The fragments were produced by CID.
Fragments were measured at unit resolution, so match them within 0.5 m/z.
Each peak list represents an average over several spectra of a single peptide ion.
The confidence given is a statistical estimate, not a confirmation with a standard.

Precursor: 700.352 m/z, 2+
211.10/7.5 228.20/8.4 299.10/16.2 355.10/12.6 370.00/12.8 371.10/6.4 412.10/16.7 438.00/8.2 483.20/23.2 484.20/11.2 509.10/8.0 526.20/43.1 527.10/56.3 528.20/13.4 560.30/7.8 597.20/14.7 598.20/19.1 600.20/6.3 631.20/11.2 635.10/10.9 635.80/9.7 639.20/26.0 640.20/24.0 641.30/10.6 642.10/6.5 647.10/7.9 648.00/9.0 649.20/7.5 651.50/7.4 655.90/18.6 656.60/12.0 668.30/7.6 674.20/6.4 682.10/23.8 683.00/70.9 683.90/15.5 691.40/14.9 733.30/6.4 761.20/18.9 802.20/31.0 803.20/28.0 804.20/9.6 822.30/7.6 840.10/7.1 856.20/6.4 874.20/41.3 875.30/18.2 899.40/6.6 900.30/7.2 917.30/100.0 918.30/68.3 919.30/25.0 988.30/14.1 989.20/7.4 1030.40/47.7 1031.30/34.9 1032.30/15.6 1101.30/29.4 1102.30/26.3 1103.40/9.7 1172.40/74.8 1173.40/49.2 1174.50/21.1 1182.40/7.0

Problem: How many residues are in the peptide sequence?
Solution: Length: 13 residues.

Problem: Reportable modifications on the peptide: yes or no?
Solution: No.

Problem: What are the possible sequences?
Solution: VQAAIDYINGHQA [almost certain]

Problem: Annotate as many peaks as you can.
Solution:
917.30	y8
1172.40	y11
918.30	y8 13C
1173.40	y11 13C
1030.40	y9
526.20	y5
1031.30	y9 13C
802.20	y7
1101.30	y10
639.20	y6
483.20	b5
598.20	b6
761.20	b7
655.90	b12^2
412.10	y4
299.10	b3
691.40	parent-18^2
988.30	b9
370.00	b4
355.10	y3
509.10	y5-17
211.10	b2-17
989.20	b9 13C
900.30	y8-17
1182.40	b11
899.40	y8-18
733.30	a7
856.20	b8-18

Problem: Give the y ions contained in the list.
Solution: y3, y4, y5, y6, y7, y8, y9, y10 and y11.

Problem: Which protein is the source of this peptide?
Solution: Acyl carrier protein (acpP, P0A6A8), residues 66 to 78.